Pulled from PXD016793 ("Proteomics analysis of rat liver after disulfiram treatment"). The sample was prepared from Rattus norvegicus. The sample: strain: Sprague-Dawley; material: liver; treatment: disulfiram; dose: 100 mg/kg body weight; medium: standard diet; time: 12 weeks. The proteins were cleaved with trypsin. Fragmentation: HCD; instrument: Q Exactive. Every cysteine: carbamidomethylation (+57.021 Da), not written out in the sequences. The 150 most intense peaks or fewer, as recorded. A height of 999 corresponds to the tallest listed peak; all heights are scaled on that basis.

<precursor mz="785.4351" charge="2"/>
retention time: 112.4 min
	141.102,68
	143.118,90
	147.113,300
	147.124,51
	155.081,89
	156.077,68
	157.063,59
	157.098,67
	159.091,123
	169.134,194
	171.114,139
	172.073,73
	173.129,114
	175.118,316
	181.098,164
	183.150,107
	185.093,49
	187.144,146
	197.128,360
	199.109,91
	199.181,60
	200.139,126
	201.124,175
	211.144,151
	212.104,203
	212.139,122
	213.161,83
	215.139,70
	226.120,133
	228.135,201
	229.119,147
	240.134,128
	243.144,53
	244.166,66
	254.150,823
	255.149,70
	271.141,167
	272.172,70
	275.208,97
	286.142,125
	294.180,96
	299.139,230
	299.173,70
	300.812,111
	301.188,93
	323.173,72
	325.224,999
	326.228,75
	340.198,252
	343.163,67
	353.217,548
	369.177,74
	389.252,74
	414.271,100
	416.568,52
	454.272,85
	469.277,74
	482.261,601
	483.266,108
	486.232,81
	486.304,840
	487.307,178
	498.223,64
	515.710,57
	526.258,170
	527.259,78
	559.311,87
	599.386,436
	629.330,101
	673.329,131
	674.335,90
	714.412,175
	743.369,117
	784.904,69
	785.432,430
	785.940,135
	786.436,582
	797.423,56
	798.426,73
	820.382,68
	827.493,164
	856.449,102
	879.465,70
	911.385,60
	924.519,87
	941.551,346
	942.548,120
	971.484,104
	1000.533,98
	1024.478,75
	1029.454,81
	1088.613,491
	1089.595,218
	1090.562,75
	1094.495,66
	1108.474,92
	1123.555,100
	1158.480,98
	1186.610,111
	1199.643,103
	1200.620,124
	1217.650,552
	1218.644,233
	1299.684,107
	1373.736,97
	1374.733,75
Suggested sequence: [Delta:H(2)C(2)]-LGGVEFNIDLPNKK
Confidence: 0.90
Precursor mass error: -0.4 ppm; Intensity explained: 64%; Bond coverage: 12 of 13; Residues the ladder does not order: L1-G2
Peak assignments: 147.113 is y1, 157.098 is internal-GV, 169.134 is a2, 183.150 is internal-LP-CO, 197.128 is b2, 200.139 is internal-NI-CO, 201.124 is internal-VE-CO, 211.144 is internal-LP, 212.104 is internal-PN, 228.135 is internal-NI, 229.119 is internal-VE, 243.144 is internal-NK, 254.150 is b3, 275.208 is y2, 286.142 is internal-GVE, 325.224 is a4, 326.228 is a4 isotope, 340.198 is internal-PNK, 343.163 is internal-NID, 353.217 is b4, 389.252 is y3, 469.277 is y4-NH3, 482.261 is b5, 483.266 is b5 isotope, 486.304 is y4, 487.307 is y4 isotope, 599.386 is y5, 629.330 is b6, 714.412 is y6, 743.369 is b7, 785.432 is p(2+), 785.940 is p(2+) isotope, 827.493 is y7, 856.449 is b8, 924.519 is y8-NH3, 941.551 is y8, 942.548 is y8 isotope, 971.484 is b9, 1088.613 is y9, 1199.643 is y10-H2O, 1200.620 is y10-NH3, 1217.650 is y10, 1218.644 is y10 isotope, 1299.684 is y11-NH3, 1373.736 is y12, 1374.733 is y12 isotope